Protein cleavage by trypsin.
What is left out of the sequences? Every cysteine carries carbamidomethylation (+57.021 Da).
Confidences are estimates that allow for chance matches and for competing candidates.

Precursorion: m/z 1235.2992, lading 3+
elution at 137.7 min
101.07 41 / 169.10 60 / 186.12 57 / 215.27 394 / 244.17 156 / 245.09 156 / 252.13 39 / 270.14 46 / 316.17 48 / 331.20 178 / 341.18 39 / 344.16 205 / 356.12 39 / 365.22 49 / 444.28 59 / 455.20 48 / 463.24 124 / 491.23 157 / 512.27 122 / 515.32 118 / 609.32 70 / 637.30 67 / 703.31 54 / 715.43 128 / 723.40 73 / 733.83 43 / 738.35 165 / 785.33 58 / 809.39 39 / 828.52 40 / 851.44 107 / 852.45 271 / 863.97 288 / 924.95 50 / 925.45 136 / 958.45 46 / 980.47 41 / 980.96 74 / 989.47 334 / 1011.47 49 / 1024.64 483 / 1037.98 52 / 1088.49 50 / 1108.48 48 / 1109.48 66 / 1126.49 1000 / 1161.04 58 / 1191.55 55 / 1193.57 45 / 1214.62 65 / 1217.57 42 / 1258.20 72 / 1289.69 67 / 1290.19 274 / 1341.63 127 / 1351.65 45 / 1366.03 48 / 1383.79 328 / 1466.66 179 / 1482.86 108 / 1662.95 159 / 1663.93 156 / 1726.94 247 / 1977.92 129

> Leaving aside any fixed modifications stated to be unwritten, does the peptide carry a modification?
Yes, oxidation on M20.

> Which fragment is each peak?
y2 +PK at 244.17, y4 +VT at 444.28, y5 +A at 515.32, y7 +SI at 715.43, y8 +I at 828.52, y10 +PV at 1024.64, y13 +FPD at 1383.79, y14 +V at 1482.86, y16 +PM[Oxidation] at 1726.94, y16^2 at 863.97, y24^2 at 1289.69, b6 at 637.30, b7 +T at 738.35, b8 +L at 851.44, b9 +C at 1011.47, b10 +D at 1126.49, b13 +PDK at 1466.66, b13^2 at 733.83, b17^2 at 924.95, b18 +E at 1977.92, b18^2 at 989.47, b21^2 +PM[Oxidation]V at 1161.04, y16-CH4SO at 1662.95, b10-H2O at 1108.48, b18-H2O^2 at 980.47, b18-NH3^2 at 980.96, a2 at 186.12, internal PA at 169.10, internal PM[Oxidation] at 245.09, internal PAT-H2O at 252.13, internal PAT at 270.14, internal PDK at 341.18, internal PM[Oxidation]V at 344.16, internal PM[Oxidation]VF at 491.23, internal PATLE at 512.27, internal PM[Oxidation]VFPD at 703.31, imm(Q) at 101.07

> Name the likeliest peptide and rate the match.
NVQTGHTLCDPDKPATLEPM[Oxidation]VFPDPVISIAVTPK - 0.99